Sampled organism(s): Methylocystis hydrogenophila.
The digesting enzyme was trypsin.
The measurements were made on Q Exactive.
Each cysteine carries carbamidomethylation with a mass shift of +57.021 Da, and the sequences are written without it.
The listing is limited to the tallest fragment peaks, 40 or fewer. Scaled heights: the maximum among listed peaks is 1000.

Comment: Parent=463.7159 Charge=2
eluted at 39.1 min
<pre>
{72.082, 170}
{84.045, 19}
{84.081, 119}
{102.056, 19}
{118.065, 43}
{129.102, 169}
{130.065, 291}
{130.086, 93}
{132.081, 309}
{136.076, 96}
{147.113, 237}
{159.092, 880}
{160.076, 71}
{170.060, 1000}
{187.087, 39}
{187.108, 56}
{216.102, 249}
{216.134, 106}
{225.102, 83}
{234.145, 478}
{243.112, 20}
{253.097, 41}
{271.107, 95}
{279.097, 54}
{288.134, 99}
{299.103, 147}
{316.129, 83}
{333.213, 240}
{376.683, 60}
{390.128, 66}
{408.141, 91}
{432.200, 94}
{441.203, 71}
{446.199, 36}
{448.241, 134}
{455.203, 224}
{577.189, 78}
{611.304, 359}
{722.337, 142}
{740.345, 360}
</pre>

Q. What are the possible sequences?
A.
#1 WEYDVSK (very strong, 99%)

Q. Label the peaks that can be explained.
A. 72.082 imm. V; 84.045 imm. E-18; 84.081 imm. K-17; 102.056 imm. E; 129.102 y1-18; 130.086 y1-17; 136.076 imm. Y; 147.113 y1; 159.092 imm. W; 187.108 internal VS; 216.134 y2-18; 234.145 y2; 279.097 internal YD; 288.134 a2; 316.129 b2; 333.213 y3; 390.128 internal EYD-18; 408.141 internal EYD; 448.241 y4; 455.203 precursor-17^2+; 611.304 y5; 722.337 y6-18; 740.345 y6

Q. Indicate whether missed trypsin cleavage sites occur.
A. No, none.

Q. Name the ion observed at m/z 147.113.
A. That peak, m/z 147.113, is y1: the last residue (K), charge 1+.